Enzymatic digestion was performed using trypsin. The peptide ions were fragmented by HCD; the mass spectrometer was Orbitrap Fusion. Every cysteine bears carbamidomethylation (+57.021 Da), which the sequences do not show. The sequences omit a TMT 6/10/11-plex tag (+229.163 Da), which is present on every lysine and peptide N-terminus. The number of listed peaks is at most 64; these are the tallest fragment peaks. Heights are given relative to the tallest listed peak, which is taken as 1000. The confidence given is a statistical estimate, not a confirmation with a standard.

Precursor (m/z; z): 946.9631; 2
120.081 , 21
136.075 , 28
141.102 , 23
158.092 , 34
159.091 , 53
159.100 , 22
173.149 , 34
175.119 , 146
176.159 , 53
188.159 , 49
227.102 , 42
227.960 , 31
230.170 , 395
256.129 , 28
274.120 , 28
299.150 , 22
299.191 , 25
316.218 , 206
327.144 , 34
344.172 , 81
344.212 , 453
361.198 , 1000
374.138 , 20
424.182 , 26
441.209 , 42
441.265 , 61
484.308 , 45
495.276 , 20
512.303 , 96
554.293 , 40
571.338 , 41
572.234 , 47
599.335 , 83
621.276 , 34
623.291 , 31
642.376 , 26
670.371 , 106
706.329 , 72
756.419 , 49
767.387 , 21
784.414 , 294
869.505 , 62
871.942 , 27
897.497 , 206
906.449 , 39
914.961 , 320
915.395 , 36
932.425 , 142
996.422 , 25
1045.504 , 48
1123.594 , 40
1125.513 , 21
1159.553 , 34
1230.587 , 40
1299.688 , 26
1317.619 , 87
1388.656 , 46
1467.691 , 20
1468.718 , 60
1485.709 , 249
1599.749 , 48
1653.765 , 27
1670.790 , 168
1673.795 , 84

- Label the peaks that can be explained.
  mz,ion
175.119,y1 +R
361.198,y2 +W
623.291,y4 +FD
996.422,y7 +PEM[+15.9949]
344.212,b1 +N
441.265,b2 +P
512.303,b3 +A
599.335,b4 +S
670.371,b5 +A
784.414,b6 +N
897.497,b7 +L
1123.594,b9 +PE
158.092,y1-NH3
344.172,y2-NH3
706.329,y5-CH4SO
932.425,y7-CH4SO
1045.504,y8-CH4SO
1159.553,y9-CH4SO
1230.587,y10-CH4SO
1317.619,y11-CH4SO
1388.656,y12-CH4SO
1485.709,y13-CH4SO
495.276,b3-NH3
767.387,b6-NH3
1468.718,b12-CH4SO
316.218,a1
484.308,a3
571.338,a4
642.376,a5
756.419,a6
869.505,a7
914.961,prec-CH4SO²⁺
227.102,int(PE)
256.129,int(PAS)
374.138,int(PEM[+15.9949])
441.209,int(PASAN)
554.293,int(PASANL)
120.081,immonium F
159.091,immonium W
230.170,cleaved tag

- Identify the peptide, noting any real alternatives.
  NPASANLPEM[+15.9949]FDWR, probability 0.99

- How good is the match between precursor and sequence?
  A theoretical m/z of 946.9618 puts the error at +1.4 ppm.

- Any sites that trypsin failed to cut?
  No.